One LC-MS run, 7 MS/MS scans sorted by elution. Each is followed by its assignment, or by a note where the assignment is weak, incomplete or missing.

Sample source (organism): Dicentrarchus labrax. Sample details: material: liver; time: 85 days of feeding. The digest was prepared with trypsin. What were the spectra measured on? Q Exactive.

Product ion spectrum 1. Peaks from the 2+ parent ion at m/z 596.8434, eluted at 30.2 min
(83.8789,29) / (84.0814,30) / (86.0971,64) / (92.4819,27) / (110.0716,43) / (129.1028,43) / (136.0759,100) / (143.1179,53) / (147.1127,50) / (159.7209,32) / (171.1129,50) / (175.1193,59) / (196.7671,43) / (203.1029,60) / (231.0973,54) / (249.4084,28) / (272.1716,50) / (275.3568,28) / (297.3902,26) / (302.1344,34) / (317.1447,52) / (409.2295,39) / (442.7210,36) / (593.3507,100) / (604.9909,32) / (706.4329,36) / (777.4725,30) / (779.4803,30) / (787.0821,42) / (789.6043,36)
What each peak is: nothing assigned
Possible identities: none found

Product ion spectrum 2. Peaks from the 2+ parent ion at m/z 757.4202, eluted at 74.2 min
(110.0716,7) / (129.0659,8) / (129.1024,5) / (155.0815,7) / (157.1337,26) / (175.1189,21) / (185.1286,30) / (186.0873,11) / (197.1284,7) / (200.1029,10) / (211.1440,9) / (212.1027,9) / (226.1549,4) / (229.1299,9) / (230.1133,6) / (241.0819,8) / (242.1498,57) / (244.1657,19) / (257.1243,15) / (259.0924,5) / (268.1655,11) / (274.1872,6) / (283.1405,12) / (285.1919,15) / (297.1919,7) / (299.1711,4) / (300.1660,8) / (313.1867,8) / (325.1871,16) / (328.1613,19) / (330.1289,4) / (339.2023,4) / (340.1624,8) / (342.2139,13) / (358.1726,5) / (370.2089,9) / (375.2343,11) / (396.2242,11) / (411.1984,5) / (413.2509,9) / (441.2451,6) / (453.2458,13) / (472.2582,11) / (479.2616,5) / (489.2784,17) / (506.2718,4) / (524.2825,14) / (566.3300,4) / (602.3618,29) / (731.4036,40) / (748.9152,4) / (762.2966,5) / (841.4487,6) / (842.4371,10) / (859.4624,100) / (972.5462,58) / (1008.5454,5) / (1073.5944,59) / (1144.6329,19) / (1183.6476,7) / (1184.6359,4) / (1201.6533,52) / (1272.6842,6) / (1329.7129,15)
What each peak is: nothing assigned
Possible identities: unassigned

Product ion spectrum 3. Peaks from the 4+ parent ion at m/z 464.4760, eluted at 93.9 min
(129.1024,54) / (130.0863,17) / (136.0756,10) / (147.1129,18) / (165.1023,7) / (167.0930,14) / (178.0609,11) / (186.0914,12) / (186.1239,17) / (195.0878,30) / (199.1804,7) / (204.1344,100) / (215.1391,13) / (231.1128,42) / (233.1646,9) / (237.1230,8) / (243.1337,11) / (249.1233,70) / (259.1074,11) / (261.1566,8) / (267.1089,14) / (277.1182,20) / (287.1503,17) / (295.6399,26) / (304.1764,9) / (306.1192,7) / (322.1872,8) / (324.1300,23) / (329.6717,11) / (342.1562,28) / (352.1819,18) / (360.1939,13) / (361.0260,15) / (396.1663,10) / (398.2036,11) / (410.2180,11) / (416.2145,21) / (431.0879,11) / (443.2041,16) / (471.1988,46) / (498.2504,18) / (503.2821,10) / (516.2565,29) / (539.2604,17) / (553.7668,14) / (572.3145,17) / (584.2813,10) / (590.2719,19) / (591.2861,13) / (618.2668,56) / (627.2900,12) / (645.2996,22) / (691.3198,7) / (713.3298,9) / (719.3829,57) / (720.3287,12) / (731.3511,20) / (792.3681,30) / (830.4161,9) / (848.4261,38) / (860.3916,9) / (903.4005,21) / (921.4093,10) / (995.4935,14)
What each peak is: nothing assigned
Possible identities: no peptide assigned

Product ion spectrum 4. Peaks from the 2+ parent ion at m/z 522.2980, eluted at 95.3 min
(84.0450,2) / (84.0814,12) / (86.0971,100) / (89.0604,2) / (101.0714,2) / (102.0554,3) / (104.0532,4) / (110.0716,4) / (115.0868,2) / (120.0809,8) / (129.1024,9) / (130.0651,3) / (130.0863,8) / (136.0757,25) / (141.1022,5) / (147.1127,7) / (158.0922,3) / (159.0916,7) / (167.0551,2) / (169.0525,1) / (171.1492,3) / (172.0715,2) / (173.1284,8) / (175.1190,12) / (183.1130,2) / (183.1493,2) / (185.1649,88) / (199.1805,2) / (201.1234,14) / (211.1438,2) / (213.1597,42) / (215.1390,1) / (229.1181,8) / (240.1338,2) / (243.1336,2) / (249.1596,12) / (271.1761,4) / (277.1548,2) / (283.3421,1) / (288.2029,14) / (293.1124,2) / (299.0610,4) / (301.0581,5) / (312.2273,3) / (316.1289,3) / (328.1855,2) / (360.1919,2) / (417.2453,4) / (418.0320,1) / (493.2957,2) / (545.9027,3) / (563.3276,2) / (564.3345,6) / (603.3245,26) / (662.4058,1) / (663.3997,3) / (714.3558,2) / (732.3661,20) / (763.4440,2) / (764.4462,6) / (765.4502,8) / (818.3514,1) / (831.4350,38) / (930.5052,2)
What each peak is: nothing assigned
Possible identities: unidentified

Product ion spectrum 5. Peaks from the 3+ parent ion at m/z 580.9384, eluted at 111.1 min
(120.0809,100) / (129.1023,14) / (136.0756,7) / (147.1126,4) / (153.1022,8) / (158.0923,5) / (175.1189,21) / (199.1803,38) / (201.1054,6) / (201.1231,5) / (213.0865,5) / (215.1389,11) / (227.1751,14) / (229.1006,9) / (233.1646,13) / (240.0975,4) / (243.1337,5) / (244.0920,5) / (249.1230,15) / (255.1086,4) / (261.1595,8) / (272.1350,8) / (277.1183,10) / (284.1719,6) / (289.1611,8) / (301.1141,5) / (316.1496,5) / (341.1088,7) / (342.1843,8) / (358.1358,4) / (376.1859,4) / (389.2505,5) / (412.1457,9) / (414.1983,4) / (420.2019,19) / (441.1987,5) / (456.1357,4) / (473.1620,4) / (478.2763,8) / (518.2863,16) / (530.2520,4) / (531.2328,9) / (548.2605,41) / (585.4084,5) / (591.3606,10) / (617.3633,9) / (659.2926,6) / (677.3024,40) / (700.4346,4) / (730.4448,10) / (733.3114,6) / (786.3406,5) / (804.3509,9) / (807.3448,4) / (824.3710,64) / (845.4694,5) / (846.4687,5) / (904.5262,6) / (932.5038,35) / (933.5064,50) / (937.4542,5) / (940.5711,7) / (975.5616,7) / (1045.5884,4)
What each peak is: nothing assigned
Possible identities: unknown

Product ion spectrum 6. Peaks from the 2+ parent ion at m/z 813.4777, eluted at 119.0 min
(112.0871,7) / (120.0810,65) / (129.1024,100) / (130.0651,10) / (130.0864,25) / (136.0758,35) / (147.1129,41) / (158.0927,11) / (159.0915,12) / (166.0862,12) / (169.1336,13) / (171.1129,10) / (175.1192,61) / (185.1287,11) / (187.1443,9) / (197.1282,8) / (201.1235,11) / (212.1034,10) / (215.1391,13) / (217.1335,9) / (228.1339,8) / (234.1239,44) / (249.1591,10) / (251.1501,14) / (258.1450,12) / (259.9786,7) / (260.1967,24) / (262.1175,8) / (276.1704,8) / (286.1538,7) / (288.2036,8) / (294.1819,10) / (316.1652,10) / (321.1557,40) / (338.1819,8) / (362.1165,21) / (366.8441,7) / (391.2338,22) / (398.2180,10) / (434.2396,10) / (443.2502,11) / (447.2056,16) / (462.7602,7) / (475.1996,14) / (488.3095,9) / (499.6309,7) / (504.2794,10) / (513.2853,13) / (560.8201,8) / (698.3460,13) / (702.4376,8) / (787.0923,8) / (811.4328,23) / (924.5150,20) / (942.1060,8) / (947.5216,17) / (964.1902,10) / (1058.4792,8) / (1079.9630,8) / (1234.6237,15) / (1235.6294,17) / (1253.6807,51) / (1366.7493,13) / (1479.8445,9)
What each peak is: nothing assigned
Possible identities: unknown

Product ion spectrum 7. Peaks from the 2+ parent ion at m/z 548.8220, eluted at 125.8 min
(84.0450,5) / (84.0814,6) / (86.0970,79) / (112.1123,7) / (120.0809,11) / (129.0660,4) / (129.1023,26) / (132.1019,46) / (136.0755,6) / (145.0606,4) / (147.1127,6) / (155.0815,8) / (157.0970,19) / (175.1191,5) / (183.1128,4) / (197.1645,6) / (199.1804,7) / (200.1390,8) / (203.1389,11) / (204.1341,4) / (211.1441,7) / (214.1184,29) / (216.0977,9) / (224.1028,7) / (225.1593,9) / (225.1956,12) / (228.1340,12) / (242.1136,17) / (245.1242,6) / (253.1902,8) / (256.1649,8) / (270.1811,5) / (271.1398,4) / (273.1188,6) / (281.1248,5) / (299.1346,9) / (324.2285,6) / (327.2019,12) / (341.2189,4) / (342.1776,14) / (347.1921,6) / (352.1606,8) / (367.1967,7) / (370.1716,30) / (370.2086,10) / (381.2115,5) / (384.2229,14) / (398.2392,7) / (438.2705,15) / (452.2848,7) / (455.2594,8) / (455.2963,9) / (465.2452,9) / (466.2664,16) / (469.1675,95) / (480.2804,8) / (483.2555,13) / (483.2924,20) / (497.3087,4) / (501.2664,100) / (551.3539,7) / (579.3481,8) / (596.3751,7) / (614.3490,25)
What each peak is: nothing assigned
Possible identities: none found